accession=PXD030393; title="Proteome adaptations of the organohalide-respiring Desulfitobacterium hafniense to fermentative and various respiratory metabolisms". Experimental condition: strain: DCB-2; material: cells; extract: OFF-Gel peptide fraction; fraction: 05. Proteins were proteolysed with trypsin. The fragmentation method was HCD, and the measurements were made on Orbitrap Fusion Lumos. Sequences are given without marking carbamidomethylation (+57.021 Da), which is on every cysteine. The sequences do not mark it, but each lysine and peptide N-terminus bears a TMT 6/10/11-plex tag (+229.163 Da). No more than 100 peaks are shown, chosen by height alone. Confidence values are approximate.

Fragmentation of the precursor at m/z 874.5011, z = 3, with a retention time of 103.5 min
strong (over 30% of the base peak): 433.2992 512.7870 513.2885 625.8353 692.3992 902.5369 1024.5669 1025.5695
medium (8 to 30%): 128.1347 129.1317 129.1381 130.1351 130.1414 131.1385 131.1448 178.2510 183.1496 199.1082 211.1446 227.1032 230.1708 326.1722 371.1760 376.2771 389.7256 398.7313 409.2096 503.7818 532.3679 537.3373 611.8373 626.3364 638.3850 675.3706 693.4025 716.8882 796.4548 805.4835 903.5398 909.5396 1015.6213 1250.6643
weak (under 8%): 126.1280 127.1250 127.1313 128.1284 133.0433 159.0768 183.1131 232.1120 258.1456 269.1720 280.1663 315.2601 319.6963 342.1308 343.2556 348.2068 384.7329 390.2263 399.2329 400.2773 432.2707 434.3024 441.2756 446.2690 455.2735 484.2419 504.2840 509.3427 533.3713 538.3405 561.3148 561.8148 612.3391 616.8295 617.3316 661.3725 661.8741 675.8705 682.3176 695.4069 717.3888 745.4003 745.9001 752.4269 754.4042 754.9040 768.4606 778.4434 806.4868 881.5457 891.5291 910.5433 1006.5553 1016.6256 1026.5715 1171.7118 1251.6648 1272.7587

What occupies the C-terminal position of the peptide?
The residue is lysine (K).

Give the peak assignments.
376.2771 (y1 +K), 433.2992 (y2 +G), 532.3679 (y3 +V), 692.3992 (y4 +C), 805.4835 (y5 +I), 902.5369 (y6 +P), 1015.6213 (y7 +L), 1171.7118 (y9 +GV), 1272.7587 (y10 +T), 343.2556 (b1 +I), 400.2773 (b2 +G), 537.3373 (b3 +H), 269.1720 (b3 2+), 638.3850 (b4 +T), 319.6963 (b4 2+), 695.4069 (b5 +G), 348.2068 (b5 2+), 796.4548 (b6 +T), 398.7313 (b6 2+), 909.5396 (b7 +L), 455.2735 (b7 2+), 1024.5669 (b8 +D), 512.7870 (b8 2+), 561.3148 (b9 2+ +P), 1250.6643 (b10 +E), 625.8353 (b10 2+), 675.3706 (b11 2+ +V), 754.4042 (b13 2+ +TG), 778.4434 (b6-H2O), 389.7256 (b6-H2O 2+), 891.5291 (b7-H2O), 446.2690 (b7-H2O 2+), 1006.5553 (b8-H2O), 503.7818 (b8-H2O 2+), 616.8295 (b10-H2O 2+), 716.8882 (b12-H2O 2+), 745.4003 (b13-H2O 2+), 315.2601 (a1), 509.3427 (a3), 768.4606 (a6), 881.5457 (a7), 159.0768 (int TG), 183.1496 (int LP-CO), 199.1082 (int PE-CO), 211.1446 (int LP), 227.1032 (int PE), 258.1456 (int VTG), 326.1722 (int LDP), 342.1308 (int DPE), 371.1760 (int PIC), 484.2419 (int PEVTG), 133.0433 (imm. C(cam)), 230.1708 (tag ion), 126.1280 (reporter), 127.1250 (reporter), 127.1313 (reporter), 128.1284 (reporter), 128.1347 (reporter), 129.1317 (reporter), 129.1381 (reporter), 130.1351 (reporter), 130.1414 (reporter), 131.1385 (reporter), 131.1448 (reporter), 390.2263 (b6-H2O 2+ M+1), 399.2329 (b6 2+ M+1), 434.3024 (y2 M+1), 504.2840 (b8-H2O 2+ M+1), 513.2885 (b8 2+ M+1), 533.3713 (y3 M+1), 538.3405 (b3 M+1), 561.8148 (b9 2+ M+1), 617.3316 (b10-H2O 2+ M+1), 626.3364 (b10 2+ M+1), 675.8705 (b11 2+ M+1), 693.4025 (y4 M+1), 717.3888 (b12-H2O 2+ M+1), 745.9001 (b13-H2O 2+ M+1), 754.9040 (b13 2+ M+1), 806.4868 (y5 M+1), 903.5398 (y6 M+1), 910.5433 (b7 M+1), 1016.6256 (y7 M+1), 1025.5695 (b8 M+1), 1026.5715 (b8 M+2), 1251.6648 (b10 M+1)

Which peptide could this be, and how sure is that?
IGHTGTLDPEVTGVLPICVGK - almost certain, 99%

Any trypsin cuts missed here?
Count: 0.

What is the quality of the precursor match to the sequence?
The calculated m/z equals 874.4961; accordingly, the error equals +5.7 ppm.